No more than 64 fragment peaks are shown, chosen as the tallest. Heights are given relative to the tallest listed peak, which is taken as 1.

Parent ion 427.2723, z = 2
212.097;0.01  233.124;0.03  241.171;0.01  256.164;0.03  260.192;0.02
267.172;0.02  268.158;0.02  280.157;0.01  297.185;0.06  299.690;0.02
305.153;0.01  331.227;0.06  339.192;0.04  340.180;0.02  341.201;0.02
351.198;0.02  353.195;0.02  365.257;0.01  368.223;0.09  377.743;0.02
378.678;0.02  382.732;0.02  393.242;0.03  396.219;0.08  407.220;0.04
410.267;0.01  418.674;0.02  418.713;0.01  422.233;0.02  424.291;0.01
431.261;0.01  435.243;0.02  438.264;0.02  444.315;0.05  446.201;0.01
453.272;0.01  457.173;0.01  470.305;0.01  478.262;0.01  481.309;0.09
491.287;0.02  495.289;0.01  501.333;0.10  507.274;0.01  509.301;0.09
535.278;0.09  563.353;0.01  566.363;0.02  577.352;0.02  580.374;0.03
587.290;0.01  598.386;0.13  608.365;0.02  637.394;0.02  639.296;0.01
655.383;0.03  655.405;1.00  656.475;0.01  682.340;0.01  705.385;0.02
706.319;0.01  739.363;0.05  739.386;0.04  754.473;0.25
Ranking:
1. VVGPGLALK (0.65)
2. VVGPGLAIK (0.35)
Peaks accounted for, taking the likeliest candidate: 260.192 -> y2 +LK, 331.227 -> y3 +A, 444.315 -> y4 +L, 501.333 -> y5 +G, 598.386 -> y6 +P, 655.405 -> y7 +G, 754.473 -> y8 +V, 377.743 -> y8^2, 256.164 -> b3 +VVG

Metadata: Proteins were subjected to digestion with trypsin.